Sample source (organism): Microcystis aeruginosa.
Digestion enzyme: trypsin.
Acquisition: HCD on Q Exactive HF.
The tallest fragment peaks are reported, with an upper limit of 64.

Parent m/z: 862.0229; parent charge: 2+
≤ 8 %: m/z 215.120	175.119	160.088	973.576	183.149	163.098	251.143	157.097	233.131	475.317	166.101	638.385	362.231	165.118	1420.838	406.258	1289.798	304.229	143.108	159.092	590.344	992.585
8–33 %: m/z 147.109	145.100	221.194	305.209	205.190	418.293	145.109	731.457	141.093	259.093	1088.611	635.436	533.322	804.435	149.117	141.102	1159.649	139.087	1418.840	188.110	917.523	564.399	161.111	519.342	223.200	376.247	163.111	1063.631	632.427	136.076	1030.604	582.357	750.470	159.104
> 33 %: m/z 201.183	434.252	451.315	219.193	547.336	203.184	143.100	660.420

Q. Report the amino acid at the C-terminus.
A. That is lysine (K).

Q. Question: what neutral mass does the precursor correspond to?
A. Using (m/z − 1.00728) × 2, the mass is 1722.031 Da.

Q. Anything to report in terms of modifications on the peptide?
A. Yes, it is modified: an iTRAQ 8-plex tag on the N-terminus and an iTRAQ 8-plex tag on K10.

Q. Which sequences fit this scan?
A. [+304.2054]-ELLAEIDALK[+304.2054]
Assignment confidence: confident, 99%

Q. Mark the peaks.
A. y1 at 451.315, y2 at 564.399, y3 at 635.436, y4 at 750.470, y6 at 992.585, y7 at 1063.631, y9 at 1289.798, b1 at 434.252, b2 at 547.336, b3 at 660.420, b4 at 731.457, b6 at 973.576, b7 at 1088.611, b8 at 1159.649, a1 at 406.258, a2 at 519.342, a3 at 632.427, whole tag at 305.209

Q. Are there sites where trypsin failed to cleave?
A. No.